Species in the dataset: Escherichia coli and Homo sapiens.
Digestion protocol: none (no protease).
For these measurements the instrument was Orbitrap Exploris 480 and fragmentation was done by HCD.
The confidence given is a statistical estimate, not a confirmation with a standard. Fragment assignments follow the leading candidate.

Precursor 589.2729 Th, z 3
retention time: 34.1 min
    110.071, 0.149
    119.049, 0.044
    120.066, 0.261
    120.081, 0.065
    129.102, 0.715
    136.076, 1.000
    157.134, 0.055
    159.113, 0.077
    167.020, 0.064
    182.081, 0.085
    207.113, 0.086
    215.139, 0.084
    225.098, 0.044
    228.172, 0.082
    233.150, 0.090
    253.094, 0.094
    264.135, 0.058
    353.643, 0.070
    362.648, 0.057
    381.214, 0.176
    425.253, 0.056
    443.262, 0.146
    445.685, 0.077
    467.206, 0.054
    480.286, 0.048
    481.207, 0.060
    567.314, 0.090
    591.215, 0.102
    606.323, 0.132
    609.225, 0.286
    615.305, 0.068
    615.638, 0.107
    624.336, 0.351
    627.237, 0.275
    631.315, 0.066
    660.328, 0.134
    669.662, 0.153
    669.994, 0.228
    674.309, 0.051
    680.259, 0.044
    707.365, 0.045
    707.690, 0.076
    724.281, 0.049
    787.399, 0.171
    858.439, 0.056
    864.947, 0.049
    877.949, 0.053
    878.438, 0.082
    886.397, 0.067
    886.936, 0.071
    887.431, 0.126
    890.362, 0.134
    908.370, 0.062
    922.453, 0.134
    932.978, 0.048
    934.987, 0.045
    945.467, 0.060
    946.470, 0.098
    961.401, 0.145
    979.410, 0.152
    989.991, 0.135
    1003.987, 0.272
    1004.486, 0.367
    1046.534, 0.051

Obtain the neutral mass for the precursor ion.
1764.797 Da, from (m/z − 1.00728) × 3.

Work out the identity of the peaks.
y(1) +Y	182.081
y(3) +KA	381.214
y(4) +V	480.286
y(5) +S	567.314
y(6) +G	624.336
y(7) +Y	787.399
y(8) +A	858.439
y(9) +S	945.467
b(6)	627.237
b(7) 2+ +P	362.648
b(9) +PS	908.370
b(10) +A	979.410
y(6)-H2O	606.323
b(6)-H2O	609.225
b(7)-H2O 2+	353.643
b(9)-H2O	890.362
b(9)-H2O 2+	445.685
b(10)-H2O	961.401
b(10)-H2O 2+	481.207
int(HS)	225.098
int(VK)	228.172
int(DH)	253.094
imm. H	110.071
imm. Y	136.076

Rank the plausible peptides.
1) EGDHSTPPSAYGSVKAY 0.99

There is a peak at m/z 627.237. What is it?
Assignment for m/z 627.237: b(6), i.e. the first 6 residues (EGDHST), charge 1+.

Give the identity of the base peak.
The ion at m/z 136.076 is imm. Y, corresponding to the immonium ion of tyrosine.

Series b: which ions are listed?
b6, b7, b9 and b10.

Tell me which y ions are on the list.
y1, y3, y4, y5, y6, y7, y8 and y9.